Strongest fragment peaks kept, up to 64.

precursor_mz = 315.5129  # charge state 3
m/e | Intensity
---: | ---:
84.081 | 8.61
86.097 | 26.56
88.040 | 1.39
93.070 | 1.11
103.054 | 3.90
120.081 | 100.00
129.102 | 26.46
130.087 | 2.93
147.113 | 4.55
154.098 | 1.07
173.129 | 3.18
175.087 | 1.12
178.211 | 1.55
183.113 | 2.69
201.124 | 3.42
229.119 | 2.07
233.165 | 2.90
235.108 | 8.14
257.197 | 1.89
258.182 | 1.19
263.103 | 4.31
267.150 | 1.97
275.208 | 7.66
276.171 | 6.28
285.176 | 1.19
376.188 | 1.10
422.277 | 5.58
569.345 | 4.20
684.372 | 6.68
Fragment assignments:
147.113 → y1 +K
275.208 → y2 +K
422.277 → y3 +F
569.345 → y4 +F
285.176 → y4++
684.372 → y5 +N(+0.98)
376.188 → b3 +LFN(+0.98)
129.102 → y1-H2O
130.087 → y1-NH3
257.197 → y2-H2O
258.182 → y2-NH3
233.165 → a2
235.108 → FN(+0.98)-CO internal
263.103 → FN(+0.98) internal
276.171 → FK internal
84.081 → immonium K-NH3
86.097 → immonium L/I
120.081 → immonium F
Best candidate: LFN(+0.98)FFKK (secure, 99%)
Theoretical neutral mass: 943.5167 Da; Share of listed intensity explained: 90%; Observed mass: 943.517 Da; Stretches of unproven order: L1-F2

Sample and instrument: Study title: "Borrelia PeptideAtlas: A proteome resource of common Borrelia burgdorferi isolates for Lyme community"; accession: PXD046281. Species: Borreliella burgdorferi. Sample conditions: run type: fraction series; strain: B31-5A4; extract: total proteome, high pH reversed-phase fractionation; fraction: fraction 4.